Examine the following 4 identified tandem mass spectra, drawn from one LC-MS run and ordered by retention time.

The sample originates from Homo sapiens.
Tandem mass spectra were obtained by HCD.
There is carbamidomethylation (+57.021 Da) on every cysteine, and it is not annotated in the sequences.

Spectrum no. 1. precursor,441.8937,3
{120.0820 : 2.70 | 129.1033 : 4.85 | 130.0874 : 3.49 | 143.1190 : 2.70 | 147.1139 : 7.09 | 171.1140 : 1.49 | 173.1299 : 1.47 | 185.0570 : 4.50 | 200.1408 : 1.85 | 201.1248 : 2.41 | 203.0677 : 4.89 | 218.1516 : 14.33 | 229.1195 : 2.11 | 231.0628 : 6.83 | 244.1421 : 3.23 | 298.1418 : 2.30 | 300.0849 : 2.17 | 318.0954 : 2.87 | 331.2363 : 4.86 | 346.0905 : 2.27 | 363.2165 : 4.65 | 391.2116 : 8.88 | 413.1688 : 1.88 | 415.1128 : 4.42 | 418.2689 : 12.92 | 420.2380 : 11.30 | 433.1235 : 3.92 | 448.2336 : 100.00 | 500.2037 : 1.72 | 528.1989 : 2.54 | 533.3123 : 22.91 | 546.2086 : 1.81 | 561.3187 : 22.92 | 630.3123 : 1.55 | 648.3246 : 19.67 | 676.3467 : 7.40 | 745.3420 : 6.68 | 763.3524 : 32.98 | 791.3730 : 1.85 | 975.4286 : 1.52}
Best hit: RSFGLDDDSLAK
Est. probability: 99%
Molecular formula: C56H90N16O21
Theoretical neutral mass: 1322.6466 Da
Intensity explained: 89%
Protein match: Interferon-inducible GTPase 5 (IRGC, Q6NXR0)
Position in protein: 303-314
Stretches of unproven order: R1-S2
What each peak is: b4 = 448.2336; y7 = 763.3524; b5 = 561.3187; y6 = 648.3246; y2 = 218.1516; y4 = 418.2689; a4 = 420.2380; b3 = 391.2116; b6 = 676.3467; y1 = 147.1139; int DD = 231.0628; y7-H2O = 745.3420; int DS = 203.0677; y3 = 331.2363; y1-H2O = 129.1033; a3 = 363.2165; int DS-H2O = 185.0570; int DDDS = 433.1235; y1-NH3 = 130.0874; b2 = 244.1421; int DDS = 318.0954; imm. F = 120.0820; int GL-CO = 143.1190; y2-NH3 = 201.1248; int DDD = 346.0905; int DDS-H2O = 300.0849; int LD = 229.1195; y2-H2O = 200.1408; b7 = 791.3730; y6-H2O = 630.3123; b9-H2O = 975.4286; int GL = 171.1140

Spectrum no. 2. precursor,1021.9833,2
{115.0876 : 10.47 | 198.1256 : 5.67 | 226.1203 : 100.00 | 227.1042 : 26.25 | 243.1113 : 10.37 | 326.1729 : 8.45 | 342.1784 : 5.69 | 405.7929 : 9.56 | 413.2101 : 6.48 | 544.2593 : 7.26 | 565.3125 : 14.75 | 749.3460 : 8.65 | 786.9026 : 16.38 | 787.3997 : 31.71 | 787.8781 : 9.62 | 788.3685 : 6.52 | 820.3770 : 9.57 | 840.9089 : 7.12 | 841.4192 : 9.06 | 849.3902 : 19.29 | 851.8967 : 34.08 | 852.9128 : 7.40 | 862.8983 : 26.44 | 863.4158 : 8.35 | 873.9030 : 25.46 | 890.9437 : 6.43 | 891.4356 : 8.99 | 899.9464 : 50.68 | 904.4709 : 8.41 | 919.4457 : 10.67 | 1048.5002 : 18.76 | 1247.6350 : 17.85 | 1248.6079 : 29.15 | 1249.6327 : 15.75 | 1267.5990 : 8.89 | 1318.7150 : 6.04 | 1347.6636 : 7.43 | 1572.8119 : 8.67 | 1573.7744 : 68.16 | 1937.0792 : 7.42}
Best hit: DEPQPEVSLEVASDN(+0.98)GVEK
Est. probability: 90%
Molecular formula: C85H135N21O37
Theoretical neutral mass: 2041.9328 Da
Intensity explained: 30%
Protein match: Interferon-inducible GTPase 5 (IRGC, Q6NXR0)
Position in protein: 407-425
Stretches of unproven order: D1-E2, P3-Q4, P5-V7, S8-E10, S13-K19
What each peak is: y15 = 1573.7744; y17^2 = 899.9464; y12 = 1248.6079; y9 = 919.4457; y8 = 820.3770; y17-NH3^2 = 891.4356; y7 = 749.3460; int PEV = 326.1729; int PEVS = 413.2101; y17-H2O^2 = 890.9437

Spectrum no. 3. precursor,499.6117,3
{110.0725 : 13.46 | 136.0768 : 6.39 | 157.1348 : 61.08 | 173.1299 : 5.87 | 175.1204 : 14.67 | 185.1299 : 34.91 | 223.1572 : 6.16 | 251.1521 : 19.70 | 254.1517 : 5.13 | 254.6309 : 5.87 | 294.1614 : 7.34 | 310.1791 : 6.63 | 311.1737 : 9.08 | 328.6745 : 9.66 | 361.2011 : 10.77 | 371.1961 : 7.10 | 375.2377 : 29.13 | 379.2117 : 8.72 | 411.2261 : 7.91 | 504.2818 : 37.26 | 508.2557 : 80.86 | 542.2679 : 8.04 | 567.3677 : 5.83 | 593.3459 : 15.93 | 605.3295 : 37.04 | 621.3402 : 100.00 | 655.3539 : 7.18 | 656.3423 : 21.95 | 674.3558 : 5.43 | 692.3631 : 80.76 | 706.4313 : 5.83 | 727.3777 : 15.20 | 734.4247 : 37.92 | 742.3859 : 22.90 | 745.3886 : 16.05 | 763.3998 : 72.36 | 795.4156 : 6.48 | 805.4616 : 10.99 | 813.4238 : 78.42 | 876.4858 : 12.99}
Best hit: HLQELLASTESIR
Est. probability: 99%
Molecular formula: C64H109N19O22
Theoretical neutral mass: 1495.7995 Da
Intensity explained: 78%
Protein match: Interferon-inducible GTPase 5 (IRGC, Q6NXR0)
Position in protein: 42-54
Stretches of unproven order: H1-L2, S11-I12
What each peak is: b5 = 621.3402; b4 = 508.2557; y6 = 692.3631; y7 = 763.3998; int LA-CO = 157.1348; b6 = 734.4247; y4 = 504.2818; y5 = 605.3295; int LA = 185.1299; y3 = 375.2377; b2 = 251.1521; y7-H2O = 745.3886; a5 = 593.3459; y1 = 175.1204; imm. H = 110.0725; y8 = 876.4858; b7 = 805.4616; b3-H2O = 361.2011; b5^2 = 311.1737; b3 = 379.2117; y5-H2O^2 = 294.1614; int LQE = 371.1961; a2 = 223.1572; b4^2 = 254.6309; a6 = 706.4313; y6-H2O = 674.3558

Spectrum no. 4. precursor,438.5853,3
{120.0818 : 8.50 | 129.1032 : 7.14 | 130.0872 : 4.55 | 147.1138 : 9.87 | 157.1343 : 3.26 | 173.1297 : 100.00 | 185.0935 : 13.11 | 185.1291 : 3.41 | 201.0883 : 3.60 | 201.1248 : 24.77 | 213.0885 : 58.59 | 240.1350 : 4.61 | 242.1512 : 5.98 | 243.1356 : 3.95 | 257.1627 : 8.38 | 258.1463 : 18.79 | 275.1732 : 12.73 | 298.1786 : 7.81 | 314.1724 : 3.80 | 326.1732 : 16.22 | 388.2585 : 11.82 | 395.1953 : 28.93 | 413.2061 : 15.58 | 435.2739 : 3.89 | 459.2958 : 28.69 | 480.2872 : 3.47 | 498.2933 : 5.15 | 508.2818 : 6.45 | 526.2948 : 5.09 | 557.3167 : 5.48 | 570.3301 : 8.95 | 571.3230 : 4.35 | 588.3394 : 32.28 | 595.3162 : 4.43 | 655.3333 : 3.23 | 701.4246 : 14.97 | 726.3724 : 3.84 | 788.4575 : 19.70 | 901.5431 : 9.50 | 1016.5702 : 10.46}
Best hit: SLPDISLEALQK
Est. probability: 99%
Molecular formula: C58H100N14O20
Theoretical neutral mass: 1312.7238 Da
Intensity explained: 95%
Protein match: Interferon-inducible GTPase 5 (IRGC, Q6NXR0)
Position in protein: 247-258
Stretches of unproven order: S1-L2
What each peak is: a2 = 173.1297; int PD = 213.0885; y5 = 588.3394; b4-H2O = 395.1953; y4 = 459.2958; b2 = 201.1248; y7 = 788.4575; y2-NH3 = 258.1463; int LPD = 326.1732; b4 = 413.2061; y6 = 701.4246; int PD-CO = 185.0935; y2 = 275.1732; y3 = 388.2585; y9 = 1016.5702; y1 = 147.1138; y8 = 901.5431; y5-H2O = 570.3301; y2-H2O = 257.1627; b3 = 298.1786; y1-H2O = 129.1032; b5-H2O = 508.2818; int LQ = 242.1512; y10^2 = 557.3167; a5 = 498.2933; b5 = 526.2948; y1-NH3 = 130.0872; b6-H2O = 595.3162; int LE = 243.1356; int LEA = 314.1724; int EA = 201.0883; int AL = 185.1291; int AL-CO = 157.1343; int PDISLE = 655.3333